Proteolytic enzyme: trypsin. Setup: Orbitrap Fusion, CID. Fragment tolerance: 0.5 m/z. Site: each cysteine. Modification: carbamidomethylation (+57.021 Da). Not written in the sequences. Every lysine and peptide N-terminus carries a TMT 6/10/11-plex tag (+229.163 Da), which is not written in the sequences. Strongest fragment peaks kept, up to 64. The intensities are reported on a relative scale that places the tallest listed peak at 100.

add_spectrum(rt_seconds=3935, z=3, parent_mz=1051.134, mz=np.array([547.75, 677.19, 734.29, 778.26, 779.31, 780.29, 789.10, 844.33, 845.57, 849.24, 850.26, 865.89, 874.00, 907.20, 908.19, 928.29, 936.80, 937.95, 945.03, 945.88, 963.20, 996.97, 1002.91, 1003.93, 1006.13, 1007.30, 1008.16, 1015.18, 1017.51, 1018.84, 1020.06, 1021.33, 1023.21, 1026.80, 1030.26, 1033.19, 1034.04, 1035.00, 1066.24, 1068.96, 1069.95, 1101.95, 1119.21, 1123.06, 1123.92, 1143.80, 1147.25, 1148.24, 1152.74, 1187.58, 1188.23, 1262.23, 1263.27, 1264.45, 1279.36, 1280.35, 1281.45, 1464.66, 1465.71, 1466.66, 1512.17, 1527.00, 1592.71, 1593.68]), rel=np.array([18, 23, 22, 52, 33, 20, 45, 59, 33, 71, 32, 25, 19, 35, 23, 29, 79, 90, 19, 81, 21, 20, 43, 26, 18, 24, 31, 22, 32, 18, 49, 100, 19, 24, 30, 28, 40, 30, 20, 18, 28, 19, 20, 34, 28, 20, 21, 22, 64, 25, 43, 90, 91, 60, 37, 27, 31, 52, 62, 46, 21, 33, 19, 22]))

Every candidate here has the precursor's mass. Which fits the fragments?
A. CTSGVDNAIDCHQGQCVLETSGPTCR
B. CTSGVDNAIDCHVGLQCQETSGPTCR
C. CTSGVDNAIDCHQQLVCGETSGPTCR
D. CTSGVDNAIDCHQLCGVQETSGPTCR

Result: A, CTSGVDNAIDCHQGQCVLETSGPTCR. b and y ions matched to peaks: 23 for A, 17 for B, 19 for C and 19 for D.

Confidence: 99%
Fragment annotation:
y(6): 677.19
b(5): 734.29
y(7): 778.26
y(7) isotope: 779.31
b(13)++: 844.33
b(6): 849.24
b(6) isotope: 850.26
y(8): 907.20
y(8) isotope: 908.19
b(15)++: 936.80
y(16)++: 945.88
b(7): 963.20
y(17)++: 1002.91
y(9): 1020.06
b(17)++: 1066.24
y(10): 1119.21
b(18)++: 1123.06
b(9): 1147.25
b(19)++: 1187.58
b(10): 1262.23
y(11): 1279.36
y(11) isotope: 1280.35
b(21)++: 1281.45
y(13): 1464.66
y(14): 1592.71
y(14) isotope: 1593.68